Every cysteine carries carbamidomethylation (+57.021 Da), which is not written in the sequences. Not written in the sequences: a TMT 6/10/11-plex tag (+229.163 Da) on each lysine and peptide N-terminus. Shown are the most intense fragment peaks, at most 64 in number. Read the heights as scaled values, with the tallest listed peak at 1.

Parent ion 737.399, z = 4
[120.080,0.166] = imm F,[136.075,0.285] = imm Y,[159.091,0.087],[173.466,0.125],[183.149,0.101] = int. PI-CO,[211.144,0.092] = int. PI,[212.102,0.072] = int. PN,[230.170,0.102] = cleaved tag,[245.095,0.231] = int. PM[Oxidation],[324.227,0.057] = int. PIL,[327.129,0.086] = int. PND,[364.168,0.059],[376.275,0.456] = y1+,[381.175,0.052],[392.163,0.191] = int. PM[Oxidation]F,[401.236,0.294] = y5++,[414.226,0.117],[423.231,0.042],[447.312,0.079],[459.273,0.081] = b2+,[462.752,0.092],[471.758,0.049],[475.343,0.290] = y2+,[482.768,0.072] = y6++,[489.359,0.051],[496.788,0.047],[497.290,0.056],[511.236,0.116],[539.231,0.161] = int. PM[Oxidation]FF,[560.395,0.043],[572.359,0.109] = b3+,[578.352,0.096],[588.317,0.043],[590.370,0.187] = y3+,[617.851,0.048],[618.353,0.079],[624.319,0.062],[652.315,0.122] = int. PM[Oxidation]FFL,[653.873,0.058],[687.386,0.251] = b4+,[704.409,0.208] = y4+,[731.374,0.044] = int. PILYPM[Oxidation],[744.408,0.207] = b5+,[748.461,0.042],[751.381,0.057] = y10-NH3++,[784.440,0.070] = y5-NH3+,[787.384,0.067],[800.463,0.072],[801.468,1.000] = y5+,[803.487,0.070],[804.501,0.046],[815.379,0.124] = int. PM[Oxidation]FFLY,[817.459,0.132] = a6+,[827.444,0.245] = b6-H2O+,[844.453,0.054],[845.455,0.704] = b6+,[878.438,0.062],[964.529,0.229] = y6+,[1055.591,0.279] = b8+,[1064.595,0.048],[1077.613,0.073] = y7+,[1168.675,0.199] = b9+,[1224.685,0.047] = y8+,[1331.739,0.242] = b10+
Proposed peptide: QTLDGTPILYPM[Oxidation]FFLYPNDVK
Certainty: confident, 99%
Backbone bonds with an ion: 16 of 20
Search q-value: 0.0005
Order taken from the database: Q1-T2, P7-I8, P11-F13

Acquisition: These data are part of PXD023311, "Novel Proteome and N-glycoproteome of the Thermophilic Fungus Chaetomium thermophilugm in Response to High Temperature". Species: Thermochaetoides thermophila. Sample details: strain: CGMCC 3.17990; material: mycelium; medium: CCM medium; time: 3 days growth; temperature: 30, 50 and 55 °C mixed in one TMT set; fraction: 16. The digest was prepared with trypsin. Recorded with HCD fragmentation (instrument: Q Exactive Plus).